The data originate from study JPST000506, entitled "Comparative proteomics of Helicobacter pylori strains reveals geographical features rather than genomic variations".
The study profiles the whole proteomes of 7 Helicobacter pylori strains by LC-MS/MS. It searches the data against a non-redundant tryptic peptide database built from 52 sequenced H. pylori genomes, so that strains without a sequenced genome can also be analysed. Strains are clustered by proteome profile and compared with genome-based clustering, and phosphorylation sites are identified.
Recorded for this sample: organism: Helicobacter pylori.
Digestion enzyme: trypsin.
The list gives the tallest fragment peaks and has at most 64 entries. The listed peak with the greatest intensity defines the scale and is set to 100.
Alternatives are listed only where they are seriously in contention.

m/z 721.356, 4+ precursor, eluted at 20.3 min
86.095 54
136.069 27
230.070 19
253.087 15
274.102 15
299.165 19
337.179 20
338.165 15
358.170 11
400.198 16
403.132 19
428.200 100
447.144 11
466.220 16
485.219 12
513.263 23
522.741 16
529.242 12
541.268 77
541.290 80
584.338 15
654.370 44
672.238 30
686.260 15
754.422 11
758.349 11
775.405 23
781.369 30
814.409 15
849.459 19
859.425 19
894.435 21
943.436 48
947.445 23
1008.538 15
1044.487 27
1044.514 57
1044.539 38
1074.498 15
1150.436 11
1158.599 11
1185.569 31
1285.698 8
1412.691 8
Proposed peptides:
1) [+57.0215]-LQEIIC[+57.0215]EIEPGLC[+57.0215]LIPGDSGEEILK 0.40
Assignments:
imm L/I	86.095
internal SGE	274.102
b2	299.165
b4	541.290
b5	654.370
y7	775.405
b6	814.409
y16^2	849.459
b7	943.436
y9	947.445
y10	1044.514
b9	1185.569
y13-18	1412.691